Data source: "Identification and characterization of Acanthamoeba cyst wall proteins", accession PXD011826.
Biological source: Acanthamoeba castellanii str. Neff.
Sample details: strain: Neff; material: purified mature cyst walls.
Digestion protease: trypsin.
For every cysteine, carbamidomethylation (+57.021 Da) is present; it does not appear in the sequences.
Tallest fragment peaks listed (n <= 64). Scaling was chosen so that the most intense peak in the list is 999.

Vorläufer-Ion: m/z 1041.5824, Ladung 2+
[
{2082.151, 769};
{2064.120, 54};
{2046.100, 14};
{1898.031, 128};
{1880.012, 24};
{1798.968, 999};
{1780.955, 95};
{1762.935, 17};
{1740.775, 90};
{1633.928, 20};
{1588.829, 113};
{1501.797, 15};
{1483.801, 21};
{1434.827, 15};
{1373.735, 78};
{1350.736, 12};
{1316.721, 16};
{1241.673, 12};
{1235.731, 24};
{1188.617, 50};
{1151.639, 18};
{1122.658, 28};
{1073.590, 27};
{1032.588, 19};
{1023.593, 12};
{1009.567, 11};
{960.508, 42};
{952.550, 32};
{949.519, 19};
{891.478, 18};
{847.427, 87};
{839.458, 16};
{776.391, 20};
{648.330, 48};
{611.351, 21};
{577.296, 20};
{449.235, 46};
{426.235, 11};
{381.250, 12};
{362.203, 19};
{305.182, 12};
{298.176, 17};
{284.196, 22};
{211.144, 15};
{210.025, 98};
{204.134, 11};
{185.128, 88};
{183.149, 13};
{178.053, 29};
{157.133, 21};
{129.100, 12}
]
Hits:
* AIVPLSQGKDIIAQAQSGTGK [0.99]
Modifications: none | Elemental formula: C90H156N26O30 | Error: +1.0 ppm | Matched intensity: 87% | Bonds covered: 18 of 20 | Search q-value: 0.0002 | From protein: RNA helicase (ACA1_054340, L8H7J0) | Location: 69-89 | Protein's organism: Acanthamoeba castellanii | Stretches of unproven order: A1-I2, G20-K21
Matched peaks: 157.13 a2, 183.15 internal PL-CO, 185.13 b2, 204.13 y2, 211.14 internal PL, 284.20 b3, 298.18 internal PLS, 305.18 y3, 362.20 y4, 381.25 b4, 426.24 internal PLSQ, 449.24 y5, 577.30 y6, 611.35 internal PLSQGK, 648.33 y7, 776.39 y8, 847.43 y9, 891.48 y18-NH3^2, 949.52 y19^2, 960.51 y10, 1009.57 b10, 1073.59 y11, 1122.66 b11, 1188.62 y12, 1235.73 b12, 1316.72 y13, 1373.74 y14, 1434.83 b14, 1501.80 y15, 1588.83 y16, 1633.93 b16, 1780.96 y18-H2O, 1798.97 y18, 1880.01 y19-H2O, 1898.03 y19, 2082.15 p